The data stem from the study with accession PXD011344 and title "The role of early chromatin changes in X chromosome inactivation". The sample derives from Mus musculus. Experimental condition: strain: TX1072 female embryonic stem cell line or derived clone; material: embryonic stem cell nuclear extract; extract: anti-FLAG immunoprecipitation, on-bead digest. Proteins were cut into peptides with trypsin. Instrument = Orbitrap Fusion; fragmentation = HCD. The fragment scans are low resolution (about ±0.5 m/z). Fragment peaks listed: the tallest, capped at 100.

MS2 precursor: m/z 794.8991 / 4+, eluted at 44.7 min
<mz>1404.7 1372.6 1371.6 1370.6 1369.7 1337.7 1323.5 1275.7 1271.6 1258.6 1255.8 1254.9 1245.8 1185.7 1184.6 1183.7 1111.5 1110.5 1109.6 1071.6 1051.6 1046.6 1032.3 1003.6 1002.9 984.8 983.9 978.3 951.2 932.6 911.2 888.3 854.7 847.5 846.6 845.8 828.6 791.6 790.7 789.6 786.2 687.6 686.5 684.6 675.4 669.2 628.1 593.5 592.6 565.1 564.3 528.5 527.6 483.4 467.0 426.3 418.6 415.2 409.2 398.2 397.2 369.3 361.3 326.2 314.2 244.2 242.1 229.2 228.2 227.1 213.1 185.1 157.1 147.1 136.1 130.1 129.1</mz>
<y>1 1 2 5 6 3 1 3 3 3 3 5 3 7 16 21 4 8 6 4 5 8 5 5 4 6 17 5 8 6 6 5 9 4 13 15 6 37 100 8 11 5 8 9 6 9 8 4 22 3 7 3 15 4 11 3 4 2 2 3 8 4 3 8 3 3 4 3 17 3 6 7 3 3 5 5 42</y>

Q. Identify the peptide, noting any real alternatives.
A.
1) AFAQSSTLQIHKRTHTGEKPYECKQCGK, probability 0.98

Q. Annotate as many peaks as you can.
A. {"790.7": "prec-H2O++++", "129.1": "y(1)-H2O", "592.6": "y(10)++ or b(6)", "1183.7": "y(10)", "845.8": "y(15)-H2O++ or b(15)-NH3++", "1110.5": "b(20)++", "675.4": "b(7)-H2O", "1369.7": "y(12)", "1370.6": "y(12) iso1", "136.1": "Y immonium", "147.1": "y(1)"}

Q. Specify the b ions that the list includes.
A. b20.

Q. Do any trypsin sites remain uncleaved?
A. Total missed: 3 (after K12, R13 and K24).